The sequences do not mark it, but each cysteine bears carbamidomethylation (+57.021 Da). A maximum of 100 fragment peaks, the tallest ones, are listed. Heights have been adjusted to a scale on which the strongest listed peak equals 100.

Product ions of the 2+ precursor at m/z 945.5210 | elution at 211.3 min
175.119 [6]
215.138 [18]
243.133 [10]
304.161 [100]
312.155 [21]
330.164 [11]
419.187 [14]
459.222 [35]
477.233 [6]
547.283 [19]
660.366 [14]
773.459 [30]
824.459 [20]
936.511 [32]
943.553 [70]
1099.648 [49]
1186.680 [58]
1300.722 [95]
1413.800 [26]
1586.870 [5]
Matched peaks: 175.119 [y1 +R] | 304.161 [y2 +E] | 419.187 [y3 +D] | 547.283 [y4 +K] | 660.366 [y5 +L] | 773.459 [y6 +L] | 943.553 [y8 +GI] | 1099.648 [y10 +GV] | 1186.680 [y11 +S] | 1300.722 [y12 +N] | 1413.800 [y13 +L] | 824.459 [y15^2 +SF] | 243.133 [b2 +EL] | 330.164 [b3 +S] | 477.233 [b4 +F] | 1586.870 [b15] | 312.155 [b3-H2O] | 459.222 [b4-H2O] | 215.138 [a2] | 936.511 [precursor-H2O^2]
Suggested sequence: ELSFLNSGVGILLKDER - firm
Formula: C84H140N22O27 | Theoretical neutral mass: 1889.0258 Da | Explained intensity: 100% | Bond coverage: 13 of 16 | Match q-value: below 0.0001

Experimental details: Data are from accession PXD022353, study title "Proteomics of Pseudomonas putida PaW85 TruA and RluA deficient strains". The sample was obtained from Pseudomonas putida KT2440. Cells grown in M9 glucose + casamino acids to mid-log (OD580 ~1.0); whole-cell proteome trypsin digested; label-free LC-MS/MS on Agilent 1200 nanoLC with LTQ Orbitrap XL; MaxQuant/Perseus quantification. Sample conditions: strain: PaW85 (KT2440 isogenic); material: whole cells; genotype: rluA deletion; medium: M9 glucose + casamino acids; time: mid-log phase. Proteins were digested with trypsin. Which instrument? LTQ Orbitrap XL.